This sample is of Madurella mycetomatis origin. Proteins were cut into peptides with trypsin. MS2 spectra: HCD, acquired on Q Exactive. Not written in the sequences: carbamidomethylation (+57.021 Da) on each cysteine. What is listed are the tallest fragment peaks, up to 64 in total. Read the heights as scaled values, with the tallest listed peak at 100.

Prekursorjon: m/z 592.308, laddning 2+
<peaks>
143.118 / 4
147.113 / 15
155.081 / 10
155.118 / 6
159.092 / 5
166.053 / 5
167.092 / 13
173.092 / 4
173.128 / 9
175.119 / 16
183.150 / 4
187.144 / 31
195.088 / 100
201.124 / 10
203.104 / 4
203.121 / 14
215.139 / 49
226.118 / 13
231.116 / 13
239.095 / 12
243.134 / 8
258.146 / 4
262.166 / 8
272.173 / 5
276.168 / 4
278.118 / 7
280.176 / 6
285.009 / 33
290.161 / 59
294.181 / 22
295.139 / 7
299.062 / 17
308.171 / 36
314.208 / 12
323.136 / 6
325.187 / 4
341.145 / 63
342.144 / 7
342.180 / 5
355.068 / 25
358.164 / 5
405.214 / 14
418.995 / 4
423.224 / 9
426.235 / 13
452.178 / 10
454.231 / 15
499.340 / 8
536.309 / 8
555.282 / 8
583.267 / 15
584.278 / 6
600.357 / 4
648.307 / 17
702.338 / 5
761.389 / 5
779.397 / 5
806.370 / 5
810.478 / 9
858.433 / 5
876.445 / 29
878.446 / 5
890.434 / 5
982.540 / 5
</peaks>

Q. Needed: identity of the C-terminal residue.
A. Lysine [K].

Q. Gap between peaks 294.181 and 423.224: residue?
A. Observed difference: 129.043. Matching residue: glutamate (E). Residue mass: 129.043.

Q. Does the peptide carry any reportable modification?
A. No modifications to list.

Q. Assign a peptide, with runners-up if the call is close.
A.
1. HGIPGADIEFK [99%]

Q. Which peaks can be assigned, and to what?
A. 147.113: y1, 167.092: a2, 195.088: b2, 226.118: PGA internal, 280.176: a3, 290.161: b3-H2O, 294.181: y2, 308.171: b3, 325.187: GIPG internal, 341.145: PGAD internal, 405.214: y3-H2O, 423.224: y3, 454.231: PGADI internal, 536.309: y4, 648.307: b7, 761.389: b8, 779.397: y7, 858.433: y8-H2O, 876.445: y8, 890.434: b9

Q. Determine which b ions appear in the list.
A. b2, b3, b7, b8 and b9.

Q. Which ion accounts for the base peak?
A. That peak, m/z 195.088, is b2: the first 2 residues (HG), charge 1+.

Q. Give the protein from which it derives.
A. Large ribosomal subunit protein mL38 (MMYC01_200680, A0A175WDH3), residues 423 to 433.

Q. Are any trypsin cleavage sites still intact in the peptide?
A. None present.